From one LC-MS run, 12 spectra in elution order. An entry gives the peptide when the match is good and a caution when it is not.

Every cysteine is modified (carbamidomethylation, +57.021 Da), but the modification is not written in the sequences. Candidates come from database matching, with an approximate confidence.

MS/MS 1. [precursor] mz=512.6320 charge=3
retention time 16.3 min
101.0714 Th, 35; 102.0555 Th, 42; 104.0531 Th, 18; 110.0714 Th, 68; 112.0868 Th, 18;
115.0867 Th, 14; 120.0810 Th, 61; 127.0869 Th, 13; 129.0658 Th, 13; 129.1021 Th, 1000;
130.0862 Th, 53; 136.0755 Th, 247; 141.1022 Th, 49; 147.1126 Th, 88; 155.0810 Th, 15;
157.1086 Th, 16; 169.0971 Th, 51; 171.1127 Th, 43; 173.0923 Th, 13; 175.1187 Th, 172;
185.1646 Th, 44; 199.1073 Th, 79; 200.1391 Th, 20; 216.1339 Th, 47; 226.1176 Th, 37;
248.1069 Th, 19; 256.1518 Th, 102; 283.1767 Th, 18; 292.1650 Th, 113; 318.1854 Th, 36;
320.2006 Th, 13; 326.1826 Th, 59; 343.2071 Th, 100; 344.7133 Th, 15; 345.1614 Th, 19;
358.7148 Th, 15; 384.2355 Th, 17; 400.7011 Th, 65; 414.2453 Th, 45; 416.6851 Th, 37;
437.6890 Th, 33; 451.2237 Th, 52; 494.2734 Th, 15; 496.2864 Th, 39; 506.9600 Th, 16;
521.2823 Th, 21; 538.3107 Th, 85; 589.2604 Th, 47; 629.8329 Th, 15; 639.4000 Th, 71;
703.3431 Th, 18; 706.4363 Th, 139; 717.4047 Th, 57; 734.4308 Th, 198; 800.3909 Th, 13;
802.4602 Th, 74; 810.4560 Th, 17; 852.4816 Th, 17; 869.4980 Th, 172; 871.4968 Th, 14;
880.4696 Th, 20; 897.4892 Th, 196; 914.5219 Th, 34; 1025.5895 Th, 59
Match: QVRPGPVYKPAPAR (firm)
Elemental formula: C70H114N22O17 | Backbone bonds with an ion: 9 of 13 | Taxon: Homo sapiens
Ions assigned:
175.1187: y1
343.2071: y3
414.2453: y4
256.1518: y5++
639.4000: y6
320.2006: y6++
802.4602: y7
384.2355: b3
538.3107: b5
318.1854: b6++
734.4308: b7
897.4892: b8
1025.5895: b9
157.1086: y1-H2O
326.1826: y3-NH3
494.2734: y5-NH3
521.2823: b5-NH3
717.4047: b7-NH3
358.7148: b7-H2O++
880.4696: b8-NH3
101.0714: a1
200.1391: a2
706.4363: a7
869.4980: a8
506.9600: precursor-NH3+++
112.0868: Imm-R-NH3
136.0755: Imm-Y

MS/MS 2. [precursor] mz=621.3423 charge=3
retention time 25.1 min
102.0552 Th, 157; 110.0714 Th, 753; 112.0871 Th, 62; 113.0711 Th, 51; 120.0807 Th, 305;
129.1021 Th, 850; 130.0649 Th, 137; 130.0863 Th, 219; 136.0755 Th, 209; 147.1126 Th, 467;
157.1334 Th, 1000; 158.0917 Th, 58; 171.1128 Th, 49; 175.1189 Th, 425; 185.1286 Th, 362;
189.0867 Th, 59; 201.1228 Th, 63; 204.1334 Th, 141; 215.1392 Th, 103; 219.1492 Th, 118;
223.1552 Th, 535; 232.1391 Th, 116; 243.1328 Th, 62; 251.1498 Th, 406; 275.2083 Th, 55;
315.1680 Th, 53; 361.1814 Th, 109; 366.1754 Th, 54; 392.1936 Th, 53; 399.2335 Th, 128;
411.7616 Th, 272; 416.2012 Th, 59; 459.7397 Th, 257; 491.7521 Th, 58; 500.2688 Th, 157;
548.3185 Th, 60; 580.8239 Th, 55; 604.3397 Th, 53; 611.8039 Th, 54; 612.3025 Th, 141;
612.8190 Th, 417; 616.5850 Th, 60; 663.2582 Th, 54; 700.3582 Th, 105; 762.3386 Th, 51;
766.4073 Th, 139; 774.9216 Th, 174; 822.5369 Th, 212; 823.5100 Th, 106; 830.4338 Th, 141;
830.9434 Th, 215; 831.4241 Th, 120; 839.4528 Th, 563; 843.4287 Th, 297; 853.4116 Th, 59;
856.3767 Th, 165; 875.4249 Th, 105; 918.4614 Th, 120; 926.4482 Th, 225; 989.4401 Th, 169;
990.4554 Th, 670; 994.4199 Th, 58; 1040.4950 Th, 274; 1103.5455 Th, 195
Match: ALETREPENPSLHLKK (good)
Elemental formula: C81H136N24O26 | Backbone bonds with an ion: 7 of 15 | Taxon: Homo sapiens
Ions assigned:
147.1126: y1
275.2083: y2
411.7616: y7++
774.9216: y13++
839.4528: y14++
185.1286: b2
700.3582: b6
926.4482: b8
1040.4950: b9
129.1021: y1-H2O
130.0863: y1-NH3
766.4073: y13-NH3++
830.4338: y14-H2O++
830.9434: y14-NH3++
157.1334: a2
548.3185: internal PSLHL
102.0552: Imm-E
110.0714: Imm-H
112.0871: Imm-R-NH3

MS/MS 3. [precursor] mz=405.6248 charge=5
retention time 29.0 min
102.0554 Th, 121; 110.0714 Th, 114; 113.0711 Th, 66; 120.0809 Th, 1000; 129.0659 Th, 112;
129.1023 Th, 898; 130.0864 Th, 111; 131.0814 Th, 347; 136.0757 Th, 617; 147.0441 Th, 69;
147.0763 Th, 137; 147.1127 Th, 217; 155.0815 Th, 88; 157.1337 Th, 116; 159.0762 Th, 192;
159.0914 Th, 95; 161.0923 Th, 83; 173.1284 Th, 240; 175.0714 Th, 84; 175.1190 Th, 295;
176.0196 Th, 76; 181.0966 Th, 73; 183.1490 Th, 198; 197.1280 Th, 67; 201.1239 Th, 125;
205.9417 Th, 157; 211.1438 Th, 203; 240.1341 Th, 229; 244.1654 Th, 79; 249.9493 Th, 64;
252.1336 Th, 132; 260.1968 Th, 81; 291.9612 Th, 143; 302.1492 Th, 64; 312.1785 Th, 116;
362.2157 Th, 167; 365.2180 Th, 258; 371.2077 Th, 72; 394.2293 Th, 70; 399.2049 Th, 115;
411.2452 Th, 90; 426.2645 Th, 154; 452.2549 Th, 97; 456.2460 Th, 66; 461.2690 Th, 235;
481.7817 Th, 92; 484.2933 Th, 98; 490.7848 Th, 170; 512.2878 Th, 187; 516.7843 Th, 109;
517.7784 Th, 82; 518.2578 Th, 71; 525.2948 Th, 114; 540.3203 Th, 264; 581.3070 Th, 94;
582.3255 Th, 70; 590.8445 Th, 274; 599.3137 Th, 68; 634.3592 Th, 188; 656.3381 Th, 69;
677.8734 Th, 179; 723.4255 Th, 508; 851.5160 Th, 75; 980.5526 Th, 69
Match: LPPGFSASSTVEKPSKVHR (firm)
Elemental formula: C90H146N26O27 | Backbone bonds with an ion: 14 of 18 | Taxon: Homo sapiens
Ions assigned:
175.1190: y1
312.1785: y2
411.2452: y3
723.4255: y6
362.2157: y6++
851.5160: y7
426.2645: y7++
980.5526: y8
490.7848: y8++
540.3203: y9++
590.8445: y10++
394.2293: y10+++
634.3592: y11++
677.8734: y12++
452.2549: y12+++
211.1438: b2
365.2180: b4
512.2878: b5
599.3137: b6
481.7817: y8-H2O++
582.3255: y10-NH3++
581.3070: b6-H2O
183.1490: a2
484.2933: a5
131.0814: internal SA-CO
147.0763: internal SS-CO
155.0815: internal PG
159.0762: internal SA
173.1284: internal TV-CO
175.0714: internal SS
201.1239: internal TV
252.1336: internal PPG
302.1492: internal PGF
399.2049: internal PPGF
102.0554: Imm-E
110.0714: Imm-H
120.0809: Imm-F

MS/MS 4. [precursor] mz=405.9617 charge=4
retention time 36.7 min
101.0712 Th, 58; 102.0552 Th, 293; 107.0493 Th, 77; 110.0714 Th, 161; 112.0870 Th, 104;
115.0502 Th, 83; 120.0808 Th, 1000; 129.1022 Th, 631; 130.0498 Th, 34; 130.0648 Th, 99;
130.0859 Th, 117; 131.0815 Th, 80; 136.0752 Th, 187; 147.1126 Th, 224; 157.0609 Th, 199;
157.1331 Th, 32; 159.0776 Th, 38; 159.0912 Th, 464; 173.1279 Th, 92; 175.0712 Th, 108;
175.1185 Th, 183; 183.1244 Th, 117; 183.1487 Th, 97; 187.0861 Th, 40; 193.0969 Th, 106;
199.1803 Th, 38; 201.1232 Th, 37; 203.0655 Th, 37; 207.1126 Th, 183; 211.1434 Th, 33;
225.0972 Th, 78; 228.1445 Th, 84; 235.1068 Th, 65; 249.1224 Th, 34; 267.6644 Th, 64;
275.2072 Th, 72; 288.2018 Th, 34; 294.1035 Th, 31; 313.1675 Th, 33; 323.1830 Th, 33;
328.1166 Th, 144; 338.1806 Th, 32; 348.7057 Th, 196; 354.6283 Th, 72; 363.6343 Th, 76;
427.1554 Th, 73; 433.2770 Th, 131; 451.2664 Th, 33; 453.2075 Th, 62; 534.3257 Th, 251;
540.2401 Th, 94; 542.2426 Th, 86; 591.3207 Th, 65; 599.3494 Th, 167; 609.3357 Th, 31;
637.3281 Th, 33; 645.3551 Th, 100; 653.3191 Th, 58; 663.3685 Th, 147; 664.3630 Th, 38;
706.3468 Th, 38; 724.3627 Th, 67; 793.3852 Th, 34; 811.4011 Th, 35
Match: SDSHLLASFETGTKK (firm)
Elemental formula: C70H113N19O25 | Backbone bonds with an ion: 11 of 14 | Taxon: Homo sapiens
Ions assigned:
147.1126: y1
275.2072: y2
433.2770: y4
534.3257: y5
267.6644: y5++
663.3685: y6
203.0655: b2
427.1554: b4
540.2401: b5
653.3191: b6
724.3627: b7
811.4011: b8
129.1022: y1-H2O
130.0859: y1-NH3
645.3551: y6-H2O
323.1830: y6-H2O++
706.3468: b7-H2O
793.3852: b8-H2O
175.0712: a2
338.1806: internal SHL
451.2664: internal SHLL
453.2075: internal DSHL
102.0552: Imm-E
110.0714: Imm-H
120.0808: Imm-F

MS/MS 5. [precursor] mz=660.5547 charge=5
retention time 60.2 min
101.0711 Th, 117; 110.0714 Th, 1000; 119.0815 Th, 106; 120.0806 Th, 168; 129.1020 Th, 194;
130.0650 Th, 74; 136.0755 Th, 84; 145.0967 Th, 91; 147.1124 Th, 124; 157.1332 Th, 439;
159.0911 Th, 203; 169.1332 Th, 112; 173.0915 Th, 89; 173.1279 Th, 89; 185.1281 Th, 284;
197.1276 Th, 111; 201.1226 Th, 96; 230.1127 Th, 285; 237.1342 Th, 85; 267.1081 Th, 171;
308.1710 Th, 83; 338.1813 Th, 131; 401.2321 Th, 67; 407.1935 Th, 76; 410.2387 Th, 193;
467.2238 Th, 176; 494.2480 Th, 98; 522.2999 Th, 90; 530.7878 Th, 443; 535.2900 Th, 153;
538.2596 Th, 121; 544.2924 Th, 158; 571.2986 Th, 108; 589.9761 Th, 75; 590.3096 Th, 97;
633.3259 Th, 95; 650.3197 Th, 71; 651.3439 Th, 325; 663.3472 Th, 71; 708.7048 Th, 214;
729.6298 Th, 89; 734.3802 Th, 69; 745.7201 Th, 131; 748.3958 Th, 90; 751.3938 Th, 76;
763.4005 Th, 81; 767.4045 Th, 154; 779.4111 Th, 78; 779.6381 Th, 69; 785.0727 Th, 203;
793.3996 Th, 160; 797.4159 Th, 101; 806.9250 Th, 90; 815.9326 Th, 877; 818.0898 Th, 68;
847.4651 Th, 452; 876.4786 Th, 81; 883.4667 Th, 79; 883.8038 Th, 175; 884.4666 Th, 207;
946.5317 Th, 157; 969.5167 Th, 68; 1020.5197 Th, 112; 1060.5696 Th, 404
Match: LATVHEPVVTQWAVHPPAPAHPSLLDKMEK (firm)
Elemental formula: C151H236N40O41S | Backbone bonds with an ion: 20 of 29 | Taxon: Homo sapiens
Ions assigned:
147.1124: y1
407.1935: y3
535.2900: y4
650.3197: y5
763.4005: y6
876.4786: y7
1060.5696: y9
530.7878: y9++
767.4045: y14++
815.9326: y15++
544.2924: y15+++
884.4666: y16++
589.9761: y16+++
969.5167: y18++
708.7048: y19+++
751.3938: y20+++
785.0727: y21+++
818.0898: y22+++
185.1281: b2
522.2999: b5
651.3439: b6
748.3958: b7
847.4651: b8
946.5317: b9
883.4667: b16++
779.4111: b22+++
883.8038: b25+++
129.1020: y1-H2O
590.3096: y10-H2O++
806.9250: y15-H2O++
633.3259: b6-H2O
157.1332: a2
145.0967: internal AT-CO
169.1332: internal PV-CO
173.0915: internal AT
173.1279: internal TV-CO
197.1276: internal PV
201.1226: internal TV
230.1127: internal TQ
237.1342: internal VH
267.1081: internal HE
308.1710: internal AVH
338.1813: internal TVH
467.2238: internal TVHE
494.2480: internal WAVH
571.2986: internal PPAPAH
101.0711: Imm-Q
110.0714: Imm-H
159.0911: Imm-W

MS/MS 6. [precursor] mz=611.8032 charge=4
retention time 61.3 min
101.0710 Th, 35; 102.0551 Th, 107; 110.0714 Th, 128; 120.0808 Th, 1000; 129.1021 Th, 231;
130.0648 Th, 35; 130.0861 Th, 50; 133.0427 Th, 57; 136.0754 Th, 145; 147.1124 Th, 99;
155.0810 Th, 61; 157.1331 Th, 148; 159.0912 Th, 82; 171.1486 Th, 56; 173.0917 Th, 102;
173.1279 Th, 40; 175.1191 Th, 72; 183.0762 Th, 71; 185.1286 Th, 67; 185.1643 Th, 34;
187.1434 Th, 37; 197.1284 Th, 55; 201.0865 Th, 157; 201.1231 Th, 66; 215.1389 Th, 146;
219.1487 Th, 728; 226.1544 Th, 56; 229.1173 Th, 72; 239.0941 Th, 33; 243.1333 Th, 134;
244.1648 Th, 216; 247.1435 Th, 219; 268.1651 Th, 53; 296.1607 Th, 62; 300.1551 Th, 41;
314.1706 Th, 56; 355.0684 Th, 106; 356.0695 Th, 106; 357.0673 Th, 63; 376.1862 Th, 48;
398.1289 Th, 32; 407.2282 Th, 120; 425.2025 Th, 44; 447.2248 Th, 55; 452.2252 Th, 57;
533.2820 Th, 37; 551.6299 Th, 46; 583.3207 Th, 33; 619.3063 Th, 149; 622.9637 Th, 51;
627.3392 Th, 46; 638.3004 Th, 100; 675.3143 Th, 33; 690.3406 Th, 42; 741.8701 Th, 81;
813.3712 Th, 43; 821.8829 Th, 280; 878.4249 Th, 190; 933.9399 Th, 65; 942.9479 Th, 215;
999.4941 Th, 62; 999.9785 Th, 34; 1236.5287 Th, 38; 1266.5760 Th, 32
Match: FVEAIEICNDVLREHPDYPK (firm)
Elemental formula: C109H166N28O34S | Backbone bonds with an ion: 12 of 19 | Taxon: Homo sapiens
Ions assigned:
147.1124: y1
244.1648: y2
407.2282: y3
619.3063: y5
627.3392: y10++
741.8701: y12++
821.8829: y13++
878.4249: y14++
942.9479: y15++
999.4941: y16++
690.3406: y17+++
247.1435: b2
376.1862: b3
447.2248: b4
129.1021: y1-H2O
130.0861: y1-NH3
226.1544: y2-H2O
813.3712: y13-NH3++
933.9399: y15-H2O++
219.1487: a2
157.1331: internal AI-CO
173.0917: internal EA-CO
183.0762: internal EA-H2O
185.1286: internal AI
201.0865: internal EA
201.1231: internal VE-CO
215.1389: internal IE-CO
229.1173: internal VE
243.1333: internal IE
296.1607: internal EAI-H2O
300.1551: internal VEA
314.1706: internal EAI
102.0551: Imm-E
110.0714: Imm-H
120.0808: Imm-F
133.0427: Imm-C(cam)
136.0754: Imm-Y

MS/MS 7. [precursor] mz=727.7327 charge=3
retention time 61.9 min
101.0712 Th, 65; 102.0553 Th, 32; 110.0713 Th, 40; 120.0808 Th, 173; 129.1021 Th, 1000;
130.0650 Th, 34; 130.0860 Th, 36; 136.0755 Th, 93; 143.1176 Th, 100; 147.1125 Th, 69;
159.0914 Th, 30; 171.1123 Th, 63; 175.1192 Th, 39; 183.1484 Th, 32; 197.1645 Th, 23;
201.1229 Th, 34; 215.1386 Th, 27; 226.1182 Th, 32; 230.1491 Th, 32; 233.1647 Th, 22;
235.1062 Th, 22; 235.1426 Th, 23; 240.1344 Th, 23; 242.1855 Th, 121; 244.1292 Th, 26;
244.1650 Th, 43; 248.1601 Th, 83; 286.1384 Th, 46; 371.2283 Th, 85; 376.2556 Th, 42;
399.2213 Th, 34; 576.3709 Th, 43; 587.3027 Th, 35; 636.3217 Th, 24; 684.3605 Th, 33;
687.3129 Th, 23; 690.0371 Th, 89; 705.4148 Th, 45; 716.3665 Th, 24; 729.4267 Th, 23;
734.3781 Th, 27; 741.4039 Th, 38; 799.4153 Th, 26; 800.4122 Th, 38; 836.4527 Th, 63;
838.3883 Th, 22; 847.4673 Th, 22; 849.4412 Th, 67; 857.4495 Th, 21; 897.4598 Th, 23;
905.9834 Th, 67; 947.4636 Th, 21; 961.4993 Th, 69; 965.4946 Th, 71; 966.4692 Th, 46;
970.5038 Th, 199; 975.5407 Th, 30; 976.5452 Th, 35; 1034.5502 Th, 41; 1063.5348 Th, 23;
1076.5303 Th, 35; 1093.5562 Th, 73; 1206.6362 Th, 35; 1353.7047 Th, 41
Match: IKELTDKFIQEMESLKTK (firm)
Elemental formula: C97H165N23O31S | Backbone bonds with an ion: 15 of 17 | Taxon: Homo sapiens
Ions assigned:
147.1125: y1
248.1601: y2
376.2556: y3
576.3709: y5
705.4148: y6
836.4527: y7
965.4946: y8
1093.5562: y9
1206.6362: y10
1353.7047: y11
741.4039: y12++
849.4412: y14++
905.9834: y15++
970.5038: y16++
1034.5502: y17++
690.0371: y17+++
242.1855: b2
371.2283: b3
975.5407: b8
129.1021: y1-H2O
130.0860: y1-NH3
230.1491: y2-H2O
1076.5303: y9-NH3
961.4993: y16-H2O++
101.0712: Imm-Q
102.0553: Imm-E
120.0808: Imm-F
976.5452: b8 isotope

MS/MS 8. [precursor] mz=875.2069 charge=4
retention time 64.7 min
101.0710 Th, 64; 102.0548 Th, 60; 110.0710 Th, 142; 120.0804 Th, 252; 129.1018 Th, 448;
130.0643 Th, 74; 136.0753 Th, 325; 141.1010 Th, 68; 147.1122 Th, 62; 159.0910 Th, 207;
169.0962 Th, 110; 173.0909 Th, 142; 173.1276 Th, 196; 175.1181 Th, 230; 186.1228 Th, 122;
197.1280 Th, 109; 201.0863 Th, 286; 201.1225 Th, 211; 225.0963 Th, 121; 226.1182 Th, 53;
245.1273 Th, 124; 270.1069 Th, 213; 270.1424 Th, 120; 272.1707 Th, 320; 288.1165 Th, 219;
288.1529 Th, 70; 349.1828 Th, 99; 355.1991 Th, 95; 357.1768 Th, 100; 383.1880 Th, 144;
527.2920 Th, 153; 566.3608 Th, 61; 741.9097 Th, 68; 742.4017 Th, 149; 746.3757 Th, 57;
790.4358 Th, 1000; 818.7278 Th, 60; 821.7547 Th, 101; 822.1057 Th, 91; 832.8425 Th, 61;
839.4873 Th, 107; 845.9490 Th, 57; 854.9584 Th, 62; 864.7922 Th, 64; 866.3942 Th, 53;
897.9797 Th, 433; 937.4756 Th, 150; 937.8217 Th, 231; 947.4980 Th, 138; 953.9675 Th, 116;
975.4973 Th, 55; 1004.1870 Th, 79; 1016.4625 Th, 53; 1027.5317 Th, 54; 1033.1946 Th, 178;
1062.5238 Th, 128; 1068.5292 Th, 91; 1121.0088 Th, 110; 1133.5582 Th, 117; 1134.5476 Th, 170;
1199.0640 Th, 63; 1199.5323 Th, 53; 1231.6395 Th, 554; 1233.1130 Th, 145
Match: AESISSLYGKPQLDDVSQPPGSLSSRPLWNLR (good)
Elemental formula: C154H245N43O50 | Backbone bonds with an ion: 9 of 31 | Taxon: Homo sapiens
Ions assigned:
175.1181: y1
741.9097: y13++
790.4358: y14++
527.2920: y14+++
897.9797: y16++
1231.6395: y22++
1004.1870: y27+++
1033.1946: y28+++
201.0863: b2
288.1165: b3
845.9490: y15-NH3++
270.1069: b3-H2O
383.1880: b4-H2O
173.0909: a2
173.1276: internal SI-CO
186.1228: internal GK
201.1225: internal SI
226.1182: internal PQ
270.1424: internal SIS-H2O
288.1529: internal SIS
349.1828: internal YGK
357.1768: internal QLD
101.0710: Imm-Q
102.0548: Imm-E
136.0753: Imm-Y
159.0910: Imm-W

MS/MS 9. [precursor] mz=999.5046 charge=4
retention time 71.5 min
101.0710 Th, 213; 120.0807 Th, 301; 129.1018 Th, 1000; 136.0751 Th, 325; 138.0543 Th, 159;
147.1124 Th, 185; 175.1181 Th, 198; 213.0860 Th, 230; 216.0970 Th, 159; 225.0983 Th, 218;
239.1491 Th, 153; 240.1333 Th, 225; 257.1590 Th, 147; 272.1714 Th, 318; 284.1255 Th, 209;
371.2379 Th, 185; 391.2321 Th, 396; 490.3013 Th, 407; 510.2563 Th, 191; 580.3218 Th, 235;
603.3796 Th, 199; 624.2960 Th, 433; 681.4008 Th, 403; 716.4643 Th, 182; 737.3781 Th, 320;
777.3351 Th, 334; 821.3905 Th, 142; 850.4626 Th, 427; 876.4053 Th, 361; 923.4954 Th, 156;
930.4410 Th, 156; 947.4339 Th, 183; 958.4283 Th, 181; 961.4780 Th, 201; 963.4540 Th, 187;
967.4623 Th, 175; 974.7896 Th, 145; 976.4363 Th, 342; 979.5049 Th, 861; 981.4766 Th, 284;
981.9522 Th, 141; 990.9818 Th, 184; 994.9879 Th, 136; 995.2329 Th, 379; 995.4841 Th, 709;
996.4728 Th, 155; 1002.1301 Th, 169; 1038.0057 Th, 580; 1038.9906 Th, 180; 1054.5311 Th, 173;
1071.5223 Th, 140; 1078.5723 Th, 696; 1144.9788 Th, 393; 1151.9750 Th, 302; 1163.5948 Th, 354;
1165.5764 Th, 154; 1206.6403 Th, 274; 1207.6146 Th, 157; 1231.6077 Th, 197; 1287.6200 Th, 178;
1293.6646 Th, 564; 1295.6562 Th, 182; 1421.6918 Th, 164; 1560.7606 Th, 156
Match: KQEEFDVANN(+0.98)GSSQANKLIKEELQSQVELLNSFEK (tentative); alternatively KQEEFDVANNGSSQAN(+0.98)KLIKEELQSQVELLNSFEK (speculative); alternatively KQEEFDVAN(+0.98)NGSSQANKLIKEELQSQVELLNSFEK (speculative); alternatively KQEEFDVANNGSSQ(+0.98)ANKLIKEELQSQVELLNSFEK (speculative)
Taxon: Homo sapiens
Ions assigned for the leading candidate:
147.1124: y1
510.2563: y4
624.2960: y5
737.3781: y6
850.4626: y7
979.5049: y8
1078.5723: y9
1206.6403: y10
1293.6646: y11
257.1590: b2
777.3351: b6
876.4053: b7
947.4339: b8
1038.0057: b19++
1287.6200: b23++
930.4410: b25+++
129.1018: y1-H2O
239.1491: b2-H2O
240.1333: b2-NH3
120.0807: b2-H2O++
994.9879: precursor-H2O++++
995.2329: precursor-NH3++++
216.0970: internal SQ
101.0710: Imm-Q
995.4841: precursor-NH3++++ isotope

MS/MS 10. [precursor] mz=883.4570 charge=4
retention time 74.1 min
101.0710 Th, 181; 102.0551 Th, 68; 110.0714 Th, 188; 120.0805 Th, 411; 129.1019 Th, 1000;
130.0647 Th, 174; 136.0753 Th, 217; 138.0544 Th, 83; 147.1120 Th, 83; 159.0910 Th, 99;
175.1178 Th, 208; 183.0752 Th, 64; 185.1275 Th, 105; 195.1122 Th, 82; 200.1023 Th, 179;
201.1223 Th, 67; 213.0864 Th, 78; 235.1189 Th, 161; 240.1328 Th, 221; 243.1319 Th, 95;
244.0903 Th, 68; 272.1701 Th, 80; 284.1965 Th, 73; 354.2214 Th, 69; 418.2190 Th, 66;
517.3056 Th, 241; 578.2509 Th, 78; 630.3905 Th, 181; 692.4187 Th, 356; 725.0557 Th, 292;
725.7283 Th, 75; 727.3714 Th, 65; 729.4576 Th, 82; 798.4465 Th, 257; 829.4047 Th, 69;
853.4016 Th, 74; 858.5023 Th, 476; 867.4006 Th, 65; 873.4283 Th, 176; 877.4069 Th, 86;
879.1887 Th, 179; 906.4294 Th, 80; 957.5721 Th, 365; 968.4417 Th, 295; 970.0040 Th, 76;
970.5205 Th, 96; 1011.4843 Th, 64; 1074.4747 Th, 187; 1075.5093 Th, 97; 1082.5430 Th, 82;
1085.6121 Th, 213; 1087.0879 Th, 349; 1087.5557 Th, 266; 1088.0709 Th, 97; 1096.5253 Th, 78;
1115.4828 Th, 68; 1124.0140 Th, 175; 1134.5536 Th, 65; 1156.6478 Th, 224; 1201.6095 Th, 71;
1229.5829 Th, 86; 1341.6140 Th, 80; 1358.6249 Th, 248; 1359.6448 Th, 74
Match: KELEEMIENLEPHIDDPDVKAQVEVLSAALR (good)
Elemental formula: C153H252N40O53S | Backbone bonds with an ion: 15 of 30 | Taxon: Homo sapiens
Ions assigned:
175.1178: y1
517.3056: y5
630.3905: y6
729.4576: y7
858.5023: y8
957.5721: y9
1085.6121: y10
1156.6478: y11
692.4187: y13++
798.4465: y15++
970.0040: y18++
1087.0879: y20++
725.0557: y20+++
873.4283: b7
1229.5829: b10
1358.6249: b11
968.4417: b16++
1074.4747: b18++
1124.0140: b19++
240.1328: b2-H2O
1341.6140: b11-NH3
1201.6095: a10
879.1887: precursor-NH3++++
185.1275: internal AL
200.1023: internal AQ
201.1223: internal LS
213.0864: internal DP
235.1189: internal PH
243.1319: internal EL
244.0903: internal EN
578.2509: internal PHIDD
101.0710: Imm-Q
102.0551: Imm-E
110.0714: Imm-H

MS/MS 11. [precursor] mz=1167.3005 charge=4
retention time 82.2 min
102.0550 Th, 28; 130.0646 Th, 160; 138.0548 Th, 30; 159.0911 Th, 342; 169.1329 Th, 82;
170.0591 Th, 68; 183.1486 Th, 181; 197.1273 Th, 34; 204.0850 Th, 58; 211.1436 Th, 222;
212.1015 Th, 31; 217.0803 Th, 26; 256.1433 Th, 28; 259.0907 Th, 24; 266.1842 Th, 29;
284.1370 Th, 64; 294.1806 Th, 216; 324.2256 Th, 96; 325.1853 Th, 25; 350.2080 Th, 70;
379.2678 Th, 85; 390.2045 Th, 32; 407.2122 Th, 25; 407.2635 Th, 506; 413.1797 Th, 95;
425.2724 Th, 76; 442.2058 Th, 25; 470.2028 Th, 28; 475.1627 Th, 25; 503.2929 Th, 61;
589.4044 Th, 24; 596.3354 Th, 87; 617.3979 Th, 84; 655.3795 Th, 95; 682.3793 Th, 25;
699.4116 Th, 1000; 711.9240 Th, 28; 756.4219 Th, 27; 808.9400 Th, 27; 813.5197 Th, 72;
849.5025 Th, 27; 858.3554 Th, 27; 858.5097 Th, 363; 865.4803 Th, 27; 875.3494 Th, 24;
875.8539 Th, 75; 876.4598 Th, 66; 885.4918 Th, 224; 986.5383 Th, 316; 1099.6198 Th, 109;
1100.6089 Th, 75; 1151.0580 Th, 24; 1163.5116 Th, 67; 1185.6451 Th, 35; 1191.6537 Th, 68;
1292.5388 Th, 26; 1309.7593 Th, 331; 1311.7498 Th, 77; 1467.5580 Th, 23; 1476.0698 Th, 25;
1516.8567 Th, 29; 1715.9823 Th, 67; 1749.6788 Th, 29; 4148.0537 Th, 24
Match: STETVERDNMEEDNVEESEEEGPWEPPVLPILTWPVLQSR (good)
Elemental formula: C202H309N51O74S | Backbone bonds with an ion: 10 of 39 | Taxon: Homo sapiens
Ions assigned:
390.2045: y3
503.2929: y4
699.4116: y6
350.2080: y6++
885.4918: y7
986.5383: y8
1099.6198: y9
1309.7593: y11
655.3795: y11++
711.9240: y12++
858.5097: y15++
1292.5388: b11
1476.0698: b25++
682.3793: y6-NH3
849.5025: y15-H2O++
1467.5580: b25-NH3++
169.1329: internal PV-CO
183.1486: internal LP-CO
197.1273: internal PV
211.1436: internal LP
217.0803: internal ES
256.1433: internal PW-CO
259.0907: internal EE
284.1370: internal PW
294.1806: internal PPV
324.2256: internal LPI
407.2635: internal PPVL
413.1797: internal PWE
425.2724: internal PILT
470.2028: internal EGPW
475.1627: internal EESE
617.3979: internal PPVLPI
102.0550: Imm-E
159.0911: Imm-W

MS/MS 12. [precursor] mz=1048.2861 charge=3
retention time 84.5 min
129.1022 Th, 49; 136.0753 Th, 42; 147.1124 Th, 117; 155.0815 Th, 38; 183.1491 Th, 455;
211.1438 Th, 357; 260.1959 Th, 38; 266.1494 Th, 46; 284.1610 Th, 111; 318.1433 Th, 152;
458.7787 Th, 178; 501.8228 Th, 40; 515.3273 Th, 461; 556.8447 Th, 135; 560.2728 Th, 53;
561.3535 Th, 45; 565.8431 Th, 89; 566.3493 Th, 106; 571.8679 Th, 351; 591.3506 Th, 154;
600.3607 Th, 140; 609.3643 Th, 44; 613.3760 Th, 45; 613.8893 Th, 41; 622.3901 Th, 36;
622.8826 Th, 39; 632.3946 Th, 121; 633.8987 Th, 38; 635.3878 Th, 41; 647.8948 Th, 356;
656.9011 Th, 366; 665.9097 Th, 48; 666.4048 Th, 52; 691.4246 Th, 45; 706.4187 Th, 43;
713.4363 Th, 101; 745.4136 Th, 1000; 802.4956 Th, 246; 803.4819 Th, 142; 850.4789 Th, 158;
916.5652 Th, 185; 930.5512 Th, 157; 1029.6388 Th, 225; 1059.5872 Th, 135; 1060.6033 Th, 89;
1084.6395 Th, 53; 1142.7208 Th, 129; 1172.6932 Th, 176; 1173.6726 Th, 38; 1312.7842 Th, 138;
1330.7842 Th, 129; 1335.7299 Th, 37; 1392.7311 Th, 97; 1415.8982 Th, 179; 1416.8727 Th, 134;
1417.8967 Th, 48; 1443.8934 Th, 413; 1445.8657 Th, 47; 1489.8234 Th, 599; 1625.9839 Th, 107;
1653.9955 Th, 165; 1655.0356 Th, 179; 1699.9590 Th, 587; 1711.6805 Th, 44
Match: LPPLREPILLTSLPLPGYLEQGIATSLIK (firm)
Elemental formula: C148H248N34O40 | Backbone bonds with an ion: 19 of 28 | Taxon: Homo sapiens
Ions assigned:
147.1124: y1
260.1959: y2
561.3535: y5
632.3946: y6
802.4956: y8
930.5512: y9
1059.5872: y10
1172.6932: y11
1335.7299: y12
1489.8234: y14
745.4136: y14++
1699.9590: y16
850.4789: y16++
211.1438: b2
706.4187: b6
803.4819: b7
916.5652: b8
458.7787: b8++
1029.6388: b9
515.3273: b9++
1142.7208: b10
571.8679: b10++
622.3901: b11++
1330.7842: b12
665.9097: b12++
1443.8934: b13
129.1022: y1-H2O
613.3760: b11-H2O++
613.8893: b11-NH3++
1312.7842: b12-H2O
656.9011: b12-H2O++
713.4363: b13-H2O++
183.1491: a2
1415.8982: a13
155.0815: internal PG
318.1433: internal PGY
560.2728: internal PGYLE
136.0753: Imm-Y

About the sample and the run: Sample origin: Homo sapiens. Recorded for this sample: material: ejaculated spermatozoa. Protease used: trypsin. Acquired with HCD fragmentation.